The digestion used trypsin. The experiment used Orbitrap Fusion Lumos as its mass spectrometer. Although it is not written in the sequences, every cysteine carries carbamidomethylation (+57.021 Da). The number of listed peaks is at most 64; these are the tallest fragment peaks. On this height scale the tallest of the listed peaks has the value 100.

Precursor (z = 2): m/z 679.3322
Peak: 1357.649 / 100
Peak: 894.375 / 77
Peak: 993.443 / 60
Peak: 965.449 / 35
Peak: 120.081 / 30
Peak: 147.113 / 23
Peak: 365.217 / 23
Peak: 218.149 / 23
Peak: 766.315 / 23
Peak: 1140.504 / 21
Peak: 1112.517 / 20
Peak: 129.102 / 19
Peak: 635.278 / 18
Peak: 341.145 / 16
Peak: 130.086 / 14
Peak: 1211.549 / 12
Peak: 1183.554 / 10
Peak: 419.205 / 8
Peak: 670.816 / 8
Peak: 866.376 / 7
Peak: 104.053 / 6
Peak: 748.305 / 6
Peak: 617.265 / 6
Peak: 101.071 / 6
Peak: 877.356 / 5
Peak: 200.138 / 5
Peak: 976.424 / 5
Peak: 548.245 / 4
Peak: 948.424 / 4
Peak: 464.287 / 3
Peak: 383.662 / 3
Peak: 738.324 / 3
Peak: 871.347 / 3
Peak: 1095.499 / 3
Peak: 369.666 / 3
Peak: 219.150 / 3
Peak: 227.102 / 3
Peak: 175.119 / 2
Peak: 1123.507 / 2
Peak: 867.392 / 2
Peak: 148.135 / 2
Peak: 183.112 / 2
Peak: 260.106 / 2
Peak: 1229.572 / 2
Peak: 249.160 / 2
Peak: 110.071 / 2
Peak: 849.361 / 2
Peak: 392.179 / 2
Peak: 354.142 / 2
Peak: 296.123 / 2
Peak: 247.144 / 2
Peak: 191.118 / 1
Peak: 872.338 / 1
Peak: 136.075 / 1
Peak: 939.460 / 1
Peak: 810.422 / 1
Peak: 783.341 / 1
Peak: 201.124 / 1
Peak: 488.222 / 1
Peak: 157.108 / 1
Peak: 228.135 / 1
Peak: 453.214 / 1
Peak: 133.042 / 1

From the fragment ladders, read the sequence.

The precursor at m/z 679.3322 with charge 2+ has a neutral mass of 1356.650 Da.

y ladder (C-terminus first), start = water + proton (19.018):
y1 147.113: +128.095 = K
y2 218.149: +71.036 = A
y3 365.217: +147.068 = F
y4 464.287: +99.070 = V
y(n) 810.422: +346.135 = a stretch of undetermined residues
y(n) 939.460: +129.038 = E
Spacing between the final y ion and MH+: 418.20 = a stretch of undetermined residues

b ladder (N-terminus first), start = proton (1.007):
b(n) 419.205: +418.198 = a stretch of undetermined residues
b(n) 548.245: +129.040 = E
b(n) 635.278: +87.033 = S
b(n) 766.315: +131.037 = M
b(n) 894.375: +128.060 = Q
b(n) 993.443: +99.068 = V
b(n) 1140.504: +147.061 = F
b(n) 1211.549: +71.045 = A
Interval from the last b ion to the full peptide (MH+ less H2O): 128.10 = K

Combined: {418.198}ESMQVFAK. These steps give only the mass of each gap.

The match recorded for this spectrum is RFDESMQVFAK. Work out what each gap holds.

Gap 418.198 -> RFD (418.196)
Total: 1356.650 Da calculated, 1356.650 Da from the precursor.

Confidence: near certain
Peak annotations: 101.071 -> Q immonium; 104.053 -> M immonium; 120.081 -> F immonium; 129.102 -> y1-H2O; 130.086 -> y1-NH3; 147.113 -> y1; 200.138 -> y2-H2O; 201.124 -> y2-NH3; 218.149 -> y2; 219.150 -> VF-CO internal; 228.135 -> QV internal; 247.144 -> VF internal; 260.106 -> MQ internal; 365.217 -> y3; 383.662 -> b6^2+; 419.205 -> b3; 464.287 -> y4; 488.222 -> b8-H2O^2+; 548.245 -> b4; 617.265 -> b5-H2O; 635.278 -> b5; 670.816 -> prec-NH3^2+; 738.324 -> a6; 748.305 -> b6-H2O; 766.315 -> b6; 810.422 -> y7; 866.376 -> a7; 877.356 -> b7-NH3; 894.375 -> b7; 939.460 -> y8; 965.449 -> a8; 976.424 -> b8-NH3; 993.443 -> b8; 1112.517 -> a9; 1140.504 -> b9; 1183.554 -> a10; 1211.549 -> b10; 1357.649 -> prec